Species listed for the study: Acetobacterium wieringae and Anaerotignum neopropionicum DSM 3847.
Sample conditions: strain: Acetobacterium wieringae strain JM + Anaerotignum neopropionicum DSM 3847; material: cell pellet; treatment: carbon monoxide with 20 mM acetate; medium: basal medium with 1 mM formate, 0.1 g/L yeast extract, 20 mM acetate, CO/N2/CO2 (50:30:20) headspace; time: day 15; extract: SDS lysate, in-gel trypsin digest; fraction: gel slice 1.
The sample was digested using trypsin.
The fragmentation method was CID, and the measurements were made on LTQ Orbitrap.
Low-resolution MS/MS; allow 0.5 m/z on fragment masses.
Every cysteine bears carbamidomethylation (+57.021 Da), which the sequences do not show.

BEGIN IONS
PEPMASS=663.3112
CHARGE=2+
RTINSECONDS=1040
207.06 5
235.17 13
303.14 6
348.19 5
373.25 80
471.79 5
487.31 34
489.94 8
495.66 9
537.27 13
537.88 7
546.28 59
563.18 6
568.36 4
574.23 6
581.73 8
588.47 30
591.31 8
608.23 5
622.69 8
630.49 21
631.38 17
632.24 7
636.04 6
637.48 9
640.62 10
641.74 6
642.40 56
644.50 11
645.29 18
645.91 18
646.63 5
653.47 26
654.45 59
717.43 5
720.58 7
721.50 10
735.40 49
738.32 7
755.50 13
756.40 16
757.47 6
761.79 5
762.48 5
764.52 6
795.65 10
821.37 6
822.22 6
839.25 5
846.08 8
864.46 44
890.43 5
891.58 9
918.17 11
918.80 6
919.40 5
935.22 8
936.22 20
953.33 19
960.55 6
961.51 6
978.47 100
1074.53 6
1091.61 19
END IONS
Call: YAINEM[+15.9949]TNPTR (confidence 99%)
Molecular formula: C55H88N16O20S
Share of listed intensity explained: 57%
Backbone bonds with an ion: 7 of 10
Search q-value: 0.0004
Observed mass: 1324.608 Da
Order taken from the database: Y1-A2, P9-R11
Labelled peaks:
  235.17 b2+
  348.19 b3+
  373.25 y3+
  487.31 y4+
  489.94 y8++
  537.27 y9-H2O++
  546.28 y9++
  574.23 b5-NH3+
  588.47 y5+
  591.31 b5+
  654.45 precursor-H2O++
  717.43 y6-H2O+
  735.40 y6+
  738.32 b6+
  821.37 b7-H2O+
  864.46 y7+
  953.33 b8+
  960.55 y8-H2O+
  978.47 y8+
  1074.53 y9-NH3+
  1091.61 y9+